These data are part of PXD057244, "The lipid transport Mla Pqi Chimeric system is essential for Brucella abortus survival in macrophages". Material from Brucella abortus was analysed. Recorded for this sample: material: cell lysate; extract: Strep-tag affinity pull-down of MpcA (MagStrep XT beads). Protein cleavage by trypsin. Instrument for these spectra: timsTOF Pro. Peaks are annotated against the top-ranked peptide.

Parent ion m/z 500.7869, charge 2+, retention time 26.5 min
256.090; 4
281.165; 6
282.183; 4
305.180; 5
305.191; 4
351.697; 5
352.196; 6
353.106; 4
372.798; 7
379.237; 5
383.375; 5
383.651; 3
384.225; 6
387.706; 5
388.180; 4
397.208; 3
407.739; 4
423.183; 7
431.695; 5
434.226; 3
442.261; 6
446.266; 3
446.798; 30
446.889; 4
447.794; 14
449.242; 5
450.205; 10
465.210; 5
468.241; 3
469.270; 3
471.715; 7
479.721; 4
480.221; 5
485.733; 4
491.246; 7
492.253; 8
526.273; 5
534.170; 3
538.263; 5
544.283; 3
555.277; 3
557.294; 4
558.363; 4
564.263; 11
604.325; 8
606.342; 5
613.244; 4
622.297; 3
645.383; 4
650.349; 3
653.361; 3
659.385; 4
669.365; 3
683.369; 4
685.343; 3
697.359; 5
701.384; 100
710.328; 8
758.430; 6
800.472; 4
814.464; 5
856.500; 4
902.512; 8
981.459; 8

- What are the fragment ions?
  305.18 is y3 +ASK, 434.23 is y4 +E, 491.25 is y5 +G, 604.33 is y6 +I, 701.38 is y7 +P, 814.46 is y8 +I, 407.74 is y8++, 683.37 is y7-H2O, 282.18 is b3-H2O, 379.24 is b4-H2O, 397.21 is internal-PIGE, 555.28 is internal-PIGEAS

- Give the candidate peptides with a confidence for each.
  VSIPIGEASK, 99%

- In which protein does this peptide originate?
  Transcriptional regulator, MerR family (BruAb1_1992, Q57AP0), residues 2 to 11.